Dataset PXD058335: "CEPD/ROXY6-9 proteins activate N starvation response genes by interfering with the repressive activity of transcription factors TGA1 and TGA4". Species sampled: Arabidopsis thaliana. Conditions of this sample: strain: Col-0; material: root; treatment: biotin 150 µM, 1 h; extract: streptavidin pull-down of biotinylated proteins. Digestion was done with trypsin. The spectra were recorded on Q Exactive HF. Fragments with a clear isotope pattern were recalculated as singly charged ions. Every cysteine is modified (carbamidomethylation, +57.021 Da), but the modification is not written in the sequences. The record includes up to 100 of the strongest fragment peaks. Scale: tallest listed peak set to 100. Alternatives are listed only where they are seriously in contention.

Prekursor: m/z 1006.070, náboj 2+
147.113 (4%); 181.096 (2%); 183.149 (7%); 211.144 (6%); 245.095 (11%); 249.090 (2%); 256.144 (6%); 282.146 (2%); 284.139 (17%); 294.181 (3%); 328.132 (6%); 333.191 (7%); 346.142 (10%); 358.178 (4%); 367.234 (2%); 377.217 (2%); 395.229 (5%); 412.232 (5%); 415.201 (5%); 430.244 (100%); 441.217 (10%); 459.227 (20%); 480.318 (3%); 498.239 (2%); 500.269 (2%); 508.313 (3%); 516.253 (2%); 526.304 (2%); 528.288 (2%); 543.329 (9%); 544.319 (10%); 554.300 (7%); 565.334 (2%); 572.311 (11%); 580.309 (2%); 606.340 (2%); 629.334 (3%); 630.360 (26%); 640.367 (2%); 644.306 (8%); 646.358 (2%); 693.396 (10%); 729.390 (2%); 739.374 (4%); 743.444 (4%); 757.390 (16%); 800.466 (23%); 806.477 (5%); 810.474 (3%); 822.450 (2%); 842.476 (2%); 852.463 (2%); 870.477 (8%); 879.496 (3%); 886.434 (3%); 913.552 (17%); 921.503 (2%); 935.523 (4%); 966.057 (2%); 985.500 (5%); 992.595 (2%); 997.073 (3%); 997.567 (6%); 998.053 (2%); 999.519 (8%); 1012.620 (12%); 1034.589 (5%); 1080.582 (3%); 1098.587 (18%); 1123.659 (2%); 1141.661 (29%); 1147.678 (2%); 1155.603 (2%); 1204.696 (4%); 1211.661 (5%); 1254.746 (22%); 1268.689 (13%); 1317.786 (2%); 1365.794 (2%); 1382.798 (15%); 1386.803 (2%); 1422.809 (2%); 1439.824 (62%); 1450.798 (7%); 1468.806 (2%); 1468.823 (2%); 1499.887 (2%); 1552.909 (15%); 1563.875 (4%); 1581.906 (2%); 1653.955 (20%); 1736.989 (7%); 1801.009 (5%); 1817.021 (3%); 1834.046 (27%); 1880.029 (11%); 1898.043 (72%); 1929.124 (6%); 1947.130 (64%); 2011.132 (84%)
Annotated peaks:
147.113,y1 +K
333.191,y2 +W
430.244,y3 +P
543.329,y4 +L
630.360,y5 +S
743.444,y6 +I
800.466,y7 +G
913.552,y8 +L
1012.620,y9 +V
1141.661,y10 +E
1254.746,y11 +I
1382.798,y12 +Q
1439.824,y13 +G
1552.909,y14 +L
1653.955,y15 +T
1898.043,y17 +PM[+15.9949]
211.144,b2 +IP
358.178,b3 +M[+15.9949]
459.227,b4 +T
572.311,b5 +L
629.334,b6 +G
757.390,b7 +Q
870.477,b8 +I
999.519,b9 +E
1098.587,b10 +V
1211.661,b11 +L
1268.689,b12 +G
1468.806,b14 +IS
412.232,y3-H2O
526.304,y4-NH3
1123.659,y10-H2O
1422.809,y13-NH3
1736.989,y16-CH4SO
1834.046,y17-CH4SO
1880.029,y17-H2O
294.181,b3-CH4SO
395.229,b4-CH4SO
441.217,b4-H2O
508.313,b5-CH4SO
554.300,b5-H2O
565.334,b6-CH4SO
693.396,b7-CH4SO
739.374,b7-H2O
806.477,b8-CH4SO
852.463,b8-H2O
935.523,b9-CH4SO
1034.589,b10-CH4SO
1080.582,b10-H2O
1147.678,b11-CH4SO
1204.696,b12-CH4SO
1450.798,b14-H2O
1563.875,b15-H2O
183.149,a2
544.319,a5
842.476,a8
2011.132,prec
245.095,internal-PM[+15.9949]
249.090,internal-M[+15.9949]T
256.144,internal-PW-CO
284.139,internal-PW
328.132,internal-PM[+15.9949]T-H2O
346.142,internal-PM[+15.9949]T
644.306,internal-PM[+15.9949]TLGQ
Best candidate: IPM[+15.9949]TLGQIEVLGISLPWK (prob. 99%)
Calculated mass: 2010.1224 Da; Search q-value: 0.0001; Neutral mass: 2010.125 Da; Residues the ladder does not order: none